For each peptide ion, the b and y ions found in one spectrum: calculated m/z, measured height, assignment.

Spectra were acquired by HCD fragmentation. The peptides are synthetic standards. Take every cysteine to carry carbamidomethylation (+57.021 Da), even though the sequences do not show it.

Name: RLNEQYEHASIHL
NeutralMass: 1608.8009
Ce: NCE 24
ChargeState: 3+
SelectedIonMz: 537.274
data:
  535.7543: 50  # b8++
  614.7889: 50  # b10++
  671.3309: 100  # b11++

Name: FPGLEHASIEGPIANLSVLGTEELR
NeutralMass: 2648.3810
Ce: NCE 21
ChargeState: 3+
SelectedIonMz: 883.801
data:
  175.1190: 4  # y1
  288.2030: 4  # y2
  546.2882: 9  # y4
  558.8166: 4  # y10++
  618.3064: 8  # b12++
  647.3359: 19  # y5
  674.8484: 27  # b13++
  704.3574: 100  # y6
  710.3670: 30  # b14++
  756.4250: 4  # y14++
  767.3884: 60  # b15++
  784.9358: 8  # y15++
  817.4414: 73  # y7
  823.9305: 83  # b16++
  867.4465: 22  # b17++
  916.5098: 31  # y8
  916.9807: 20  # b18++
  952.4887: 9  # b9
  973.5227: 33  # b19++
  1002.0334: 8  # b20++
  1003.5419: 82  # y9
  1053.5631: 4  # y20++
  1081.5312: 15  # b10
  1116.6259: 14  # y10
  1138.5527: 11  # b11
  1230.6688: 22  # y11
  1301.7059: 13  # y12
  1348.6896: 8  # b13
  1419.7267: 4  # b14
  1533.7697: 5  # b15

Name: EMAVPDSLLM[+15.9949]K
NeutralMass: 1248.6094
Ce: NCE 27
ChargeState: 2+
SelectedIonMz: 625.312
data:
  147.1128: 2  # y1
  261.0904: 12  # b2
  294.1482: 4  # y2
  332.1275: 34  # b3
  407.2323: 2  # y3
  410.2177: 15  # y7++
  431.1959: 7  # b4
  459.7519: 2  # y8++
  607.3484: 5  # y5
  722.3753: 2  # y6
  819.4280: 100  # y7
  918.4965: 6  # y8
  989.5336: 11  # y9

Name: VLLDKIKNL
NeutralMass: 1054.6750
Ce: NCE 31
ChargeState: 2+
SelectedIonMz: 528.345
data:
  132.1019: 4  # y1
  213.1598: 74  # b2
  246.1448: 15  # y2
  308.2130: 2  # y5++
  326.2438: 4  # b3
  365.7265: 7  # y6++
  374.2398: 34  # y3
  422.2686: 35  # y7++
  441.2708: 5  # b4
  462.7975: 8  # b8++
  478.8106: 36  # y8++
  487.3239: 14  # y4
  569.3657: 4  # b5
  615.4188: 20  # y5
  682.4498: 14  # b6
  730.4457: 59  # y6
  810.5447: 5  # b7
  843.5298: 100  # y7
  956.6139: 17  # y8

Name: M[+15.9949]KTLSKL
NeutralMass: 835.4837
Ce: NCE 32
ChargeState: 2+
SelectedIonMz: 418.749
data:
  132.1019: 75  # y1
  260.1969: 62  # y2
  276.1376: 71  # b2
  347.2289: 91  # y3
  353.2018: 27  # b6++
  377.1853: 46  # b3
  460.3130: 41  # y4
  561.3607: 100  # y5
  577.3014: 40  # b5
  689.4556: 27  # y6
  705.3964: 18  # b6

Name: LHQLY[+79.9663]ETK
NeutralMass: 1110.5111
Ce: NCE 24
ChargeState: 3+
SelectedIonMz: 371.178
data:
  147.1128: 28  # y1
  190.1080: 1  # b3++
  248.1605: 58  # y2
  251.1503: 66  # b2
  367.1620: 9  # y5++
  368.1649: 9  # b5++
  377.2031: 26  # y3
  379.2088: 100  # b3
  492.2929: 67  # b4
  499.7208: 66  # y7++
  620.2327: 93  # y4
  733.3168: 5  # y5
  735.3226: 15  # b5
  864.3652: 5  # b6

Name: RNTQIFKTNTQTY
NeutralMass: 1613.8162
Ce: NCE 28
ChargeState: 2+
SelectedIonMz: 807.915
data:
  182.0812: 10  # y1
  283.1288: 12  # y2
  411.1874: 10  # y3
  500.2576: 21  # b4
  512.2351: 10  # y4
  552.3015: 10  # b9++
  602.8253: 15  # b10++
  613.3416: 90  # b5
  666.8546: 48  # b11++
  717.3784: 50  # b12++
  727.3257: 10  # y6
  760.4100: 100  # b6
  855.4207: 19  # y7
  888.5050: 71  # b7
  989.5527: 29  # b8
  1002.4891: 29  # y8
  1103.5956: 33  # b9
  1204.6433: 19  # b10
  1332.7019: 8  # b11

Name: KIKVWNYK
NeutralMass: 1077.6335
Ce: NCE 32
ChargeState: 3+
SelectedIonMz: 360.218
data:
  147.1128: 47  # y1
  242.1863: 33  # b2
  310.1761: 77  # y2
  419.2345: 30  # y6++
  424.2191: 77  # y3
  475.7766: 10  # y7++
  610.2984: 77  # y4
  709.3668: 100  # y5
  837.4617: 30  # y6

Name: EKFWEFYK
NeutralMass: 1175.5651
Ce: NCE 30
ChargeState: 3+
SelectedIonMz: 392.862
data:
  147.1128: 98  # y1
  229.1259: 12  # y3++
  258.1448: 8  # b2
  310.1761: 100  # y2
  405.2133: 11  # b3
  457.2445: 73  # y3
  586.2871: 28  # y4
  591.2925: 3  # b4
  720.3351: 2  # b5
  772.3665: 9  # y5
  919.4349: 2  # y6

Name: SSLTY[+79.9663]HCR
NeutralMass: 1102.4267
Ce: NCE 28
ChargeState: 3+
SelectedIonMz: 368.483
data:
  175.0713: 24  # b2
  175.1190: 36  # y1
  236.6079: 30  # y3++
  335.1496: 47  # y2
  358.1227: 43  # y4++
  408.6466: 100  # y5++
  465.1886: 36  # y6++
  472.2085: 65  # y3
  508.7046: 16  # y7++
  715.2382: 46  # y4
  816.2858: 73  # y5